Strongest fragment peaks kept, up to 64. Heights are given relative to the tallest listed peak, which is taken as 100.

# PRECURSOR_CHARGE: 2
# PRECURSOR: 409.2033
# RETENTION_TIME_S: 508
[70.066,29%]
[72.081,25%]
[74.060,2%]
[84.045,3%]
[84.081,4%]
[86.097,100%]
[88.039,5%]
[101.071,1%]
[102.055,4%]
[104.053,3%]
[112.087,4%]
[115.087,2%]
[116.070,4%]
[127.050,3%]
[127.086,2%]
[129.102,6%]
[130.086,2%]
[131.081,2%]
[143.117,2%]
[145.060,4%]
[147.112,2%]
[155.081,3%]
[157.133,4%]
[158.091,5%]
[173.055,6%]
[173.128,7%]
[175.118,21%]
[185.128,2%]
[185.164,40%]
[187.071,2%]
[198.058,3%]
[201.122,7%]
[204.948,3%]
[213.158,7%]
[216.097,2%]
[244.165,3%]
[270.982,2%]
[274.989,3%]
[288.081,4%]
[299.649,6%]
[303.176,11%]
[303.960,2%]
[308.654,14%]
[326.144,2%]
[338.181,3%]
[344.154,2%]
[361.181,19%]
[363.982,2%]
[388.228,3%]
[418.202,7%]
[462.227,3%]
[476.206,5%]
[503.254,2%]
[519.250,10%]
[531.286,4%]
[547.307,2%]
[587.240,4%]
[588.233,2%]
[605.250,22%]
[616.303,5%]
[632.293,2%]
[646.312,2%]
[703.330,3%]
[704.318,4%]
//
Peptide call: LVEDGER (confidence 98%)
Formula: C33H56N10O14 | Mass error: -7.0 ppm | Matched intensity: 58% | Protein: Outer membrane lipoprotein-sorting protein (NITMOv2_1466, A0A0K2GAB4) | Taxon: Nitrospira moscoviensis | Precursor neutral mass: 816.392 Da | Residues whose order the peaks leave open: G5-E6
Explained peaks:
72.08: V immonium
84.05: E-H2O immonium
86.10: L/I immonium
88.04: D immonium
102.06: E immonium
112.09: R-NH3 immonium
158.09: y(1)-NH3
175.12: y(1)
185.16: a(2)
187.07: GE internal
213.16: b(2)
344.15: y(3)-NH3
361.18: y(3)
476.21: y(4)
587.24: y(5)-H2O
605.25: y(5)
704.32: y(6)
Likely interfering peptide: DGDLDGAR [z=2] - b(2) 173.06, b(3) 288.08, y(3) 303.18, y(4) 418.20, y(5) 531.29, y(6) 646.31, y(7) 703.33

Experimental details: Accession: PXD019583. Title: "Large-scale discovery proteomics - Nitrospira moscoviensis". The sample analysed here came from Nitrospira moscoviensis. Sample conditions: run type: fraction series; strain: M-1; genome: NZ_CP011801.1; material: cells; medium: NOB mineral salts medium with nitrite; setting: membrane bioreactor, steady state; extract: soluble protein fraction, high pH reversed-phase fractionated; fraction: high pH fraction 1. Protease: trypsin. These spectra were measured on Q Exactive.